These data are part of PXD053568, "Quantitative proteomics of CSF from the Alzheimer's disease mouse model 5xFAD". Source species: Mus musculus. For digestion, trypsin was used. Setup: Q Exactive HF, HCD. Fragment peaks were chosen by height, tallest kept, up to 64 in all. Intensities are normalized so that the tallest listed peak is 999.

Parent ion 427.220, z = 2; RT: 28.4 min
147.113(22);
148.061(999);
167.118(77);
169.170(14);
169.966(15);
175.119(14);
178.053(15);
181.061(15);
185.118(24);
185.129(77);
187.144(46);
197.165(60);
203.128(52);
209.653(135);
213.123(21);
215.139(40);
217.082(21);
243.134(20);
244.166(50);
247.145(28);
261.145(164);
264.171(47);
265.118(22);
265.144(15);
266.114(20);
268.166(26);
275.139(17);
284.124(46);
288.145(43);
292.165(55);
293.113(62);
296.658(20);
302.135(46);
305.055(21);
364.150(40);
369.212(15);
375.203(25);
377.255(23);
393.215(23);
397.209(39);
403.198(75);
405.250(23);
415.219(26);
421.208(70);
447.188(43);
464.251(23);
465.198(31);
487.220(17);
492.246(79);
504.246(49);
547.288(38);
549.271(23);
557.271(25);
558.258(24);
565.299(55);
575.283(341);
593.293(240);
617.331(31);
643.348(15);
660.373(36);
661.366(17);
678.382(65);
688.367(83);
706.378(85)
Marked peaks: 148.061: y1, 187.144: int(TL-CO), 215.139: int(TL), 243.134: y2-H2O, 261.145: y2, 264.171: a2, 265.118: int(YE-CO), 275.139: b2-NH3, 284.124: int(EAT-H2O), 288.145: b5-H2O^2, 292.165: b2, 293.113: int(YE), 302.135: int(EAT), 364.150: int(YEA), 393.215: a3, 403.198: b3-H2O, 415.219: y4-H2O, 421.208: b3, 464.251: a4, 465.198: int(YEAT), 492.246: b4, 565.299: a5, 575.283: b5-H2O, 593.293: b5, 678.382: a6, 688.367: b6-H2O, 706.378: b6
Shortlist: {"KYEATLE": 0.95}
Modified residues: none | Formula: C38H60N8O14 | Theoretical neutral mass: 852.4229 Da | Cleavages seen: 5 of 6 | Protein match: Albumin (Alb, P07724) | Protein's organism: Mus musculus | Peptide ends: one end was not made by the enzyme | Order not fixed by the main ion series: K1-Y2